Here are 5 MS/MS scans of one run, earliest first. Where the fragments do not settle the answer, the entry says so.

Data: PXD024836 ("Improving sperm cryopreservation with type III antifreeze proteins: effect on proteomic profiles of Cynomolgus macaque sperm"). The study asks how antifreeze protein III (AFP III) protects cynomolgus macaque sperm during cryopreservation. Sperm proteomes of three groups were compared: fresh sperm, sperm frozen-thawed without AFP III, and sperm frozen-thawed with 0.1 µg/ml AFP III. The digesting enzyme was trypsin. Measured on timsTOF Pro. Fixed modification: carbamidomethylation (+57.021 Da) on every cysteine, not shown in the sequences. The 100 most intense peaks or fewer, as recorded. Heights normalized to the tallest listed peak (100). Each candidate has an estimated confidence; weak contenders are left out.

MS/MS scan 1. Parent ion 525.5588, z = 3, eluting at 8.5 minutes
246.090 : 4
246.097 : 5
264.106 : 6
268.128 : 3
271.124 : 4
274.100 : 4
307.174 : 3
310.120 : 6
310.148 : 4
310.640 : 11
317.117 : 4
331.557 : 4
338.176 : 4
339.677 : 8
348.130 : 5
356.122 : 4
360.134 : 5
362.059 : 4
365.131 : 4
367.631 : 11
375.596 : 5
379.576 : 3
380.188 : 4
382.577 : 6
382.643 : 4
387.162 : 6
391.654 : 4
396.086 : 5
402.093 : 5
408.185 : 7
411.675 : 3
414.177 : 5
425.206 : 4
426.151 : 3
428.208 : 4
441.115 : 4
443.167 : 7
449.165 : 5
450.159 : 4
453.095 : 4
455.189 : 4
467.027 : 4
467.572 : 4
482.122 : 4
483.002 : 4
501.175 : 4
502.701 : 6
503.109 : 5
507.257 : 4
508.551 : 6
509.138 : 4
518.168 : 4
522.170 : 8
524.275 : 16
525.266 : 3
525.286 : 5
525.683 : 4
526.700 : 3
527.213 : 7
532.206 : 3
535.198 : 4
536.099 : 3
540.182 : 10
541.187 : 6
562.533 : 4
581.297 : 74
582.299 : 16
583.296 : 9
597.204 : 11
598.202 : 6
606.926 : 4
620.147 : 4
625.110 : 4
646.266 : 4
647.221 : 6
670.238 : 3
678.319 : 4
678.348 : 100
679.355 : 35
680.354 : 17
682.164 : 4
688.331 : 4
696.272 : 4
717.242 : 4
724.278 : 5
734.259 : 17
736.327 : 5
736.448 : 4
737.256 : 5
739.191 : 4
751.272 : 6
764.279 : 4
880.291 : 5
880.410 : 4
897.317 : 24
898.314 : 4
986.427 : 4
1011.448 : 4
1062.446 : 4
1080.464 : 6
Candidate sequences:
* YHGHS(-18.01)MSDPGVSYR | 0.85
Peak labels:
- y6, 678.348
- y5, 581.297
- y6 13C, 679.355
- b8, 897.317
- y6 13C2, 680.354
- y5 13C, 582.299
- y6++, 339.677
- y3-NH3, 408.185
- int. GHS(-18.01), 264.106
- y10, 1080.464
- b8++, 449.165
- b6++, 348.130
- int. GHS(-18.01)-H2O, 246.097
- b7-H2O, 764.279
- y9, 1011.448
- b7-H2O++, 382.643
- y4-NH3, 507.257
- y10-H2O, 1062.446
- y2, 338.176
- y3, 425.206
- y8, 880.410
- b7++, 391.654
- b8 13C, 898.314

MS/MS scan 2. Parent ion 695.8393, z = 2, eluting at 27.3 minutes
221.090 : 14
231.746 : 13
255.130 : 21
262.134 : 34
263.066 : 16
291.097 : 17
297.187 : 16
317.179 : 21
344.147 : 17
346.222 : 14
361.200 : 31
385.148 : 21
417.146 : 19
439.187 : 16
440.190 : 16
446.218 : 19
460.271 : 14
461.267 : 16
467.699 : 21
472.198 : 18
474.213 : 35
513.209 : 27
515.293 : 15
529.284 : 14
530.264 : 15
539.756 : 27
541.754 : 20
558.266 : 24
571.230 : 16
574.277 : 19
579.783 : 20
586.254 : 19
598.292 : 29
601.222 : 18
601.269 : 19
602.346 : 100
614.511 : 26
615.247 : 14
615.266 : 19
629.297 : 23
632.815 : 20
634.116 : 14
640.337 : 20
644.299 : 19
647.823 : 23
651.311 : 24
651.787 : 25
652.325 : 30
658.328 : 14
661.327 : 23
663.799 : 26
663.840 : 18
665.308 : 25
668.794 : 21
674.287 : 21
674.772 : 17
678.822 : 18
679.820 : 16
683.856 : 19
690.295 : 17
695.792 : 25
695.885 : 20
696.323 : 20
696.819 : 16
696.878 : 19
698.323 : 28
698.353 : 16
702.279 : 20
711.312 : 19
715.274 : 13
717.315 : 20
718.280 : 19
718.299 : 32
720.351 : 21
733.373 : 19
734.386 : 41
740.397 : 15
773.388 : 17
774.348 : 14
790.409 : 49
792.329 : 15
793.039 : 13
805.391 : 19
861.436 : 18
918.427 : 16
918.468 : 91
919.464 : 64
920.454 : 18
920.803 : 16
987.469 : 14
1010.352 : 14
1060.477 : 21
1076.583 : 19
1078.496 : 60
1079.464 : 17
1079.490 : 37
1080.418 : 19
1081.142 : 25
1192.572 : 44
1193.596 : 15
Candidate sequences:
* AQLCGAGMAAVVDK | 0.85
Peak labels:
- y6, 602.346
- y10, 918.468
- y10 13C, 919.464
- y11, 1078.496
- y8, 790.409
- y11 13C, 1079.490
- y2, 262.134
- y3, 361.200
- b5-NH3, 513.209
- y11++, 539.756
- y13-H2O++, 651.311
- y11-H2O, 1060.477
- y7, 733.373
- b6, 601.269
- y9, 861.436
- y8-NH3, 773.388
- y4, 460.271

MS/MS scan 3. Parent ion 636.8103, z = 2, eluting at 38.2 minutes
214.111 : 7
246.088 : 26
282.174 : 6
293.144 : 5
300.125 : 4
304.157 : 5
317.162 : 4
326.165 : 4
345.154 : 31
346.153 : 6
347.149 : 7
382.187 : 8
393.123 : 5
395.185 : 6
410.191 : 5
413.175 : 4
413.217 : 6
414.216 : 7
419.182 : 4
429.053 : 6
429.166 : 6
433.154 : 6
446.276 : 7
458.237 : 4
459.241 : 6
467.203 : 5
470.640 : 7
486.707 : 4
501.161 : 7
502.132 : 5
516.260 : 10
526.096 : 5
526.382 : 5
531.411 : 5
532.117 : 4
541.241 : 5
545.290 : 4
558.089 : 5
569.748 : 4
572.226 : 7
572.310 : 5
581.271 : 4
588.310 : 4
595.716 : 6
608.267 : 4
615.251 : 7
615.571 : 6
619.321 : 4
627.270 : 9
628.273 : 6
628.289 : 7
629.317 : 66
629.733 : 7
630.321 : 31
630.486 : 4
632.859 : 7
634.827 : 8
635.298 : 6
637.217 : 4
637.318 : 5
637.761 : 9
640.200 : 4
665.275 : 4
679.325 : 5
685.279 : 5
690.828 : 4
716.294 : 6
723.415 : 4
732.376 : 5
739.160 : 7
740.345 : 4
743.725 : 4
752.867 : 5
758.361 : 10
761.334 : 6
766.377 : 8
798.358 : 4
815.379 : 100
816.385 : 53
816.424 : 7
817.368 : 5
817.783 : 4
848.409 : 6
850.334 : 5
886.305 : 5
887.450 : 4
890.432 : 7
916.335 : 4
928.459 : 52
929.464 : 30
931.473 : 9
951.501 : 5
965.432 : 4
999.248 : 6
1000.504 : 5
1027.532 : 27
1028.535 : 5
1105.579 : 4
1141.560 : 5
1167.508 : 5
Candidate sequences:
* MNVIGEPIDER | 0.99
Peak labels:
- y7, 815.379
- y5, 629.317
- y7 13C, 816.385
- y8, 928.459
- y5 13C, 630.321
- b3, 345.154
- y8 13C, 929.464
- y9, 1027.532
- b2, 246.088
- y6, 758.361
- b6-NH3, 627.270
- precursor-NH3++, 628.289
- b6-NH3 13C, 628.273
- y10, 1141.560
- y9 13C, 1028.535
- y2, 304.157
- a3, 317.162
- b4, 458.237
- y3, 419.182
- int. PID, 326.165
- y7-NH3, 798.358
- y6-H2O, 740.345

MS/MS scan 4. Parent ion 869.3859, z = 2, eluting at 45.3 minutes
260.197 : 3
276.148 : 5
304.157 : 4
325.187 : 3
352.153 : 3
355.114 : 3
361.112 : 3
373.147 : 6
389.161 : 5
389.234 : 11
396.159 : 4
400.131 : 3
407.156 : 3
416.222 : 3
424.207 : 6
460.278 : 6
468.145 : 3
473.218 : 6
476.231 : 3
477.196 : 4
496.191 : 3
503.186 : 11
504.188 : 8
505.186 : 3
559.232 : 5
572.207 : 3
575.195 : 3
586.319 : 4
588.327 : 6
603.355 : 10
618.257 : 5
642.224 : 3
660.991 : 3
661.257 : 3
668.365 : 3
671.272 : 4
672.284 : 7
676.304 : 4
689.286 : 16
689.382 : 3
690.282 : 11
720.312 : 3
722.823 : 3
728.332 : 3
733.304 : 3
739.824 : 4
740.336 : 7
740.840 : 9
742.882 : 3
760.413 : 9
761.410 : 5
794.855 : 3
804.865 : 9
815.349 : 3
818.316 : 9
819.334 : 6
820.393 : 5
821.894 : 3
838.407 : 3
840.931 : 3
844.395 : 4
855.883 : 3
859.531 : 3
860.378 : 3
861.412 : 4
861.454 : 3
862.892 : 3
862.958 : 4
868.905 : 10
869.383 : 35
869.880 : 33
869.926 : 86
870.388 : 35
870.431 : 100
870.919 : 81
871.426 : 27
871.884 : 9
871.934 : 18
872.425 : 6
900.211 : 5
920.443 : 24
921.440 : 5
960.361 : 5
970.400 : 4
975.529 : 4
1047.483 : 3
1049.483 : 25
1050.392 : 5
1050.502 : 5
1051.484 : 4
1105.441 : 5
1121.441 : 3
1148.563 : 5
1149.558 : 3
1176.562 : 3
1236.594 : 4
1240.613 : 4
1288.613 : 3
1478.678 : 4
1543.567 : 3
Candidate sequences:
* MQQDSVECATQALEK | 0.99
Peak labels:
- precursor++ 13C2, 870.388
- precursor++, 869.383
- precursor++ 13C, 869.880
- y9, 1049.483
- y8, 920.443
- b6, 689.286
- b4, 503.186
- y3, 389.234
- b7, 818.316
- y7, 760.413
- b4 13C, 504.188
- y4, 460.278
- y5, 588.327
- y10, 1148.563
- b8-H2O, 960.361
- y2, 276.148
- y8 13C, 921.440
- y7 13C, 761.410
- y13++, 739.824
- y13, 1478.678
- b6-H2O, 671.272
- y10 13C, 1149.558
- int. ECA, 361.112
- y14-H2O++, 794.855
- b5-H2O, 572.207
- y6, 689.382
- precursor-H2O++, 860.378

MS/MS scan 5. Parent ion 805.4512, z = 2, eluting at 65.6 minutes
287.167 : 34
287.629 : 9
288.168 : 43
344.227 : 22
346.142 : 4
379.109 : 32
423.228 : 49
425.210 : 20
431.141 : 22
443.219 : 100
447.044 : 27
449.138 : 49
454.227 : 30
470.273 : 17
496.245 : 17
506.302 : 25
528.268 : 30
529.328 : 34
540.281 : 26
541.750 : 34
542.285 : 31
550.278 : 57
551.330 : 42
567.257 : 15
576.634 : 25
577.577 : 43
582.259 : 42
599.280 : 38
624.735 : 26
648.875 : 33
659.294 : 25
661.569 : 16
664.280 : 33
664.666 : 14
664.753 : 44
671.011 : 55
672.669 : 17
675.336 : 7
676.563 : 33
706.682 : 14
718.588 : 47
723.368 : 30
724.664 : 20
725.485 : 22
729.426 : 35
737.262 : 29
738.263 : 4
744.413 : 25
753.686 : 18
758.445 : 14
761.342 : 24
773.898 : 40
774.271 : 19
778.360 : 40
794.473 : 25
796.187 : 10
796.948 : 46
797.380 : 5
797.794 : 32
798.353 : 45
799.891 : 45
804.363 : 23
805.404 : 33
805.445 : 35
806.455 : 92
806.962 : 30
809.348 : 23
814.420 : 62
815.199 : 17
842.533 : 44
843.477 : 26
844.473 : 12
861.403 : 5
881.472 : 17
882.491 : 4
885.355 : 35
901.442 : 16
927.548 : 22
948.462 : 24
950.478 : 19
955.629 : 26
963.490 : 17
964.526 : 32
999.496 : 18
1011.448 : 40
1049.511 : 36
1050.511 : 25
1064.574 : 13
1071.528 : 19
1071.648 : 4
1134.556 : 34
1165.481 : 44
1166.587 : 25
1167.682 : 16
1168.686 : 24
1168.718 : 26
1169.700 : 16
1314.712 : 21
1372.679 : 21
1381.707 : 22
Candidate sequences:
* SGGIQPDLLISLTAPK | 0.40
Peak labels:
- b5, 443.219
- precursor-NH3++, 796.948
- y8, 842.533
- y5, 529.328
- b6, 540.281
- y9, 955.629
- b5-H2O, 425.210
- b9, 881.472
- y11, 1167.682
- b11-NH3, 1064.574